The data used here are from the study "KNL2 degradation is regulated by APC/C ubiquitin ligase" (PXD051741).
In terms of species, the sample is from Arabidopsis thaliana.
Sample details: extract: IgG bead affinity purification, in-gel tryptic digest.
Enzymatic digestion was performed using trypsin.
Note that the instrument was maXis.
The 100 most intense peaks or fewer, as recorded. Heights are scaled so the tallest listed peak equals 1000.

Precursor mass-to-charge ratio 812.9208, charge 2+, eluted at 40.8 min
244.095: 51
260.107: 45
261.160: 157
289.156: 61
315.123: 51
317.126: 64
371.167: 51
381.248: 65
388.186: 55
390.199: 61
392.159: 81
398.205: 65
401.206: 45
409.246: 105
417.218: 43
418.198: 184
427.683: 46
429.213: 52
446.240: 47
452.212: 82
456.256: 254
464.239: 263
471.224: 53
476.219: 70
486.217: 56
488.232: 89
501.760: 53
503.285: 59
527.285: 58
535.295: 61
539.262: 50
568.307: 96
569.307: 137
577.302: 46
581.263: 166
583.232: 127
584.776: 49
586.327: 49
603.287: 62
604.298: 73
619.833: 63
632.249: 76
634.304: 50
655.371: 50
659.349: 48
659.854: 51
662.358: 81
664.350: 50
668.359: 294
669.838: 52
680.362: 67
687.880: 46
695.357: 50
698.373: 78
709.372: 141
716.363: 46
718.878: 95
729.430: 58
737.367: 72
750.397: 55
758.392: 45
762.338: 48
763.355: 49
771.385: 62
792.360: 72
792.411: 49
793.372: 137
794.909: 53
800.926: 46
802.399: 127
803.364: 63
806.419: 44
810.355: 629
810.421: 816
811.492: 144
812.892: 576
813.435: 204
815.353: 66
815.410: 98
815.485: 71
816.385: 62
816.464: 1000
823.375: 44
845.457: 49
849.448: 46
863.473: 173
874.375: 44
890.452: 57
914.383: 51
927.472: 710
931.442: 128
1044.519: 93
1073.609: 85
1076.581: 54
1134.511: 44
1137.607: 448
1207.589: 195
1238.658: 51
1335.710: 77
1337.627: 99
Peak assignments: PTPI internal at 409.246; y4 at 456.256; y8++ at 464.239; b5 at 488.232; y10++ at 569.307; y5 at 603.287; y11++ at 619.833; y12-H2O++ at 659.349; y12-H2O++ isotope at 659.854; y12++ at 668.359; b7-H2O at 680.362; b7 at 698.373; y13++ at 718.878; y8-CH4SO at 863.473; y8 at 927.472; y10-CH4SO at 1073.609; y10 at 1137.607; y11 at 1238.658; y12 at 1335.710
Match: STTPTPIPNLM[Oxidation]PPSR
Confidence: almost certain
Other possibilities: -
Mods: oxidation on M11 | Protein match: Coiled-coil domain-containing protein SCD2 (SCD2, Q8RWD5) | Residues: 159-173 | Observed mass: 1623.827 Da | Order not fixed by the main ion series: S1-T2, P6-I7, P8-L10, P12-R15